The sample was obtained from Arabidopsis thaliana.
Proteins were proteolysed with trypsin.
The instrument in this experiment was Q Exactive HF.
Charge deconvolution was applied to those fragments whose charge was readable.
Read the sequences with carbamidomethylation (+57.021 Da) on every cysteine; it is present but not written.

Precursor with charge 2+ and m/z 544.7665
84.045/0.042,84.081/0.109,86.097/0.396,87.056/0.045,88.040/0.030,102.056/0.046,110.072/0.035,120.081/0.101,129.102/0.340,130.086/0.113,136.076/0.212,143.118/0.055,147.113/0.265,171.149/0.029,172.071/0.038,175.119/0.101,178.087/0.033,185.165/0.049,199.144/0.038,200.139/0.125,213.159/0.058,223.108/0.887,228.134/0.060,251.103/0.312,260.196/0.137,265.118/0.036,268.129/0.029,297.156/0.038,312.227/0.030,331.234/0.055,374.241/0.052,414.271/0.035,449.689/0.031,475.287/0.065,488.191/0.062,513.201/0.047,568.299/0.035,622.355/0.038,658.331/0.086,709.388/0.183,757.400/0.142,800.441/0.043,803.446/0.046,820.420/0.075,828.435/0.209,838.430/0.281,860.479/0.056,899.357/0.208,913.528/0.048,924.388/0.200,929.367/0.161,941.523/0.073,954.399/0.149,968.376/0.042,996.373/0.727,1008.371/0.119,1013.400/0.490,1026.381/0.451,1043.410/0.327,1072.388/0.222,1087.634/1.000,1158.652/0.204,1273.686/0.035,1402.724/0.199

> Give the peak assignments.
y1 = 147.113 | y2 = 260.196 | y3 = 374.241 | y4 = 475.287 | y5 = 622.355 | y6 = 709.388 | y7 = 838.430 | b2 = 251.103 | y1-H2O = 129.102 | y1-NH3 = 130.086 | y7-H2O = 820.420 | a2 = 223.108 | immonium E-H2O = 84.045 | immonium K-NH3 = 84.081 | immonium L/I = 86.097 | immonium N = 87.056 | immonium E = 102.056 | immonium F = 120.081 | immonium Y = 136.076

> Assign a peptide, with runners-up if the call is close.
SYESFTNLK
Est. probability: 99%

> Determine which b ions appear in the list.
b2.

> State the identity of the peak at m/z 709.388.
m/z 709.388 corresponds to y6, i.e. the last 6 residues (SFTNLK), charge 1+.